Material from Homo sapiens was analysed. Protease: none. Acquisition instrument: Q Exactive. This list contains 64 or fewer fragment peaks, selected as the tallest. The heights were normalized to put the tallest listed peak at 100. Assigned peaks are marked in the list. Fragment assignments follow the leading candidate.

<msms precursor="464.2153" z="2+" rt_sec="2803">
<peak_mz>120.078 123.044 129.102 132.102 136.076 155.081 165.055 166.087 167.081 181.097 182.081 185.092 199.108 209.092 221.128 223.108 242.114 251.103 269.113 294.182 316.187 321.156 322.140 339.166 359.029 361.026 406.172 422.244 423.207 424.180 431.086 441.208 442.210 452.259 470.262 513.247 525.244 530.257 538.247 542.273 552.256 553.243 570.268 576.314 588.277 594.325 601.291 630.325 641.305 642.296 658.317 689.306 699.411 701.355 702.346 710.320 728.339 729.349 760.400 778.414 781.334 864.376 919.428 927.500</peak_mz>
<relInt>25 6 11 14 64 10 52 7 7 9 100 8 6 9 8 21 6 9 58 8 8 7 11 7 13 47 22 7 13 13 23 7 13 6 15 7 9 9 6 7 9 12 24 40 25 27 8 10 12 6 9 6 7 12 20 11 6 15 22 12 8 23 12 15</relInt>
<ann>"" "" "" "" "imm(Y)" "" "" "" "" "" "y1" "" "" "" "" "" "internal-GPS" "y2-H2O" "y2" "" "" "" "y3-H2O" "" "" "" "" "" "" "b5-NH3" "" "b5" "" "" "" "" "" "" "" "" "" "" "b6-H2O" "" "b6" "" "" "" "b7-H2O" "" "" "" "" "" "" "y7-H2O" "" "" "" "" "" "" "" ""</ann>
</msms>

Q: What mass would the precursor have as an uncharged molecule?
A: Computed: 926.416 Da. Method: (m/z − 1.00728) × 2.

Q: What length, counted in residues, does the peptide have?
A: Number of residues: 9.

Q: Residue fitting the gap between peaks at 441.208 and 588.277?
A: Measured gap 147.069 versus residue mass 147.068: a match to phenylalanine (F).

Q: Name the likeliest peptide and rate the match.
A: QAGPSFASY (confident, 99%)

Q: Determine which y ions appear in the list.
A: y1 and y2.

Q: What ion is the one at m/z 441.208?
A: m/z 441.208 is labelled b5, which refers to the first 5 residues (QAGPS), charge 1+.

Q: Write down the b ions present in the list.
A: b5 and b6.